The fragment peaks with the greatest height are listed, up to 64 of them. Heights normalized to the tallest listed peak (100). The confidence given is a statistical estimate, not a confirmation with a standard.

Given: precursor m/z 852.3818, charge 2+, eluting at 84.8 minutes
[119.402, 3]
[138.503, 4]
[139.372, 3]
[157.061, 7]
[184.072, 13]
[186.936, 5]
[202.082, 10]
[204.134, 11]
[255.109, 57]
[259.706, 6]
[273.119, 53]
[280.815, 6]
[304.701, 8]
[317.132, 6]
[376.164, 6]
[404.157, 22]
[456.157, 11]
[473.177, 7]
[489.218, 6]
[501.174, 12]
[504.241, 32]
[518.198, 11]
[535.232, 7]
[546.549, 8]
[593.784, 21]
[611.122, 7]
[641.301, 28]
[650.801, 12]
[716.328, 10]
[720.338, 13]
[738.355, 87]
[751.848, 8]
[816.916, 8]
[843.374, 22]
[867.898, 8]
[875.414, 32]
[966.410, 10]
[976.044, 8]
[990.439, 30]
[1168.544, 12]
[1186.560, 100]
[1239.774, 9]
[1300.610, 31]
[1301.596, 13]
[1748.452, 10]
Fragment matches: 184.07 [b2-H2O]; 202.08 [b2]; 204.13 [y2]; 255.11 [b3-H2O]; 273.12 [b3]; 376.16 [a4]; 404.16 [b4]; 501.17 [b5-NH3]; 504.24 [y6]; 518.20 [b5]; 593.78 [y12 2+]; 641.30 [y7]; 650.80 [y13 2+]; 716.33 [y14 2+]; 720.34 [y8-H2O]; 738.36 [y8]; 751.85 [y15 2+]; 843.37 [parent-H2O 2+]; 875.41 [y9]; 966.41 [b9]; 990.44 [y10]; 1168.54 [y12-H2O]; 1186.56 [y12]; 1300.61 [y13]
Proposed peptide: (+57.02)-GSAMNPVDHPHGGGEGK (more likely than not)

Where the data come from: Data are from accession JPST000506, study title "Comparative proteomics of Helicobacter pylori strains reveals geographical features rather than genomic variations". The protease used was trypsin.